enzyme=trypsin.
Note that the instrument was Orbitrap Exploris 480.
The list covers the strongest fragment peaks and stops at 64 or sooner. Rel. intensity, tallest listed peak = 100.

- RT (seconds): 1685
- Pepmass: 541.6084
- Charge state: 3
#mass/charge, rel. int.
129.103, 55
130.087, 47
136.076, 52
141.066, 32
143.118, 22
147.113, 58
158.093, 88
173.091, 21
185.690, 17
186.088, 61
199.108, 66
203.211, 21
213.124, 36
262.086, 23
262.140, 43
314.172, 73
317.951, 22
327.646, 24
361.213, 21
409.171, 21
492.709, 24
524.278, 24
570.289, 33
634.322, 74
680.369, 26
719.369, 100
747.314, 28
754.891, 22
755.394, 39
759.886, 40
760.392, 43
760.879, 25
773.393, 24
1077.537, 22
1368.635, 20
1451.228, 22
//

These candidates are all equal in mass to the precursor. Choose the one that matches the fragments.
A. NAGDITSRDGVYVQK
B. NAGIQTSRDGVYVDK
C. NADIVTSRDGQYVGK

B
Matched b and y ions by option: 4 for A, 10 for B and 4 for C.

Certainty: confident
Annotated peaks:
  719.369 y13++
  158.093 a2
  634.322 y11++
  186.088 b2
  147.113 y1
  129.103 y1-H2O
  136.076 immonium Y
  130.087 y1-NH3
  262.140 y2
  755.394 y14++ M+1
  570.289 y10++
  680.369 y6
  524.278 y4
  754.891 y14++
  361.213 y3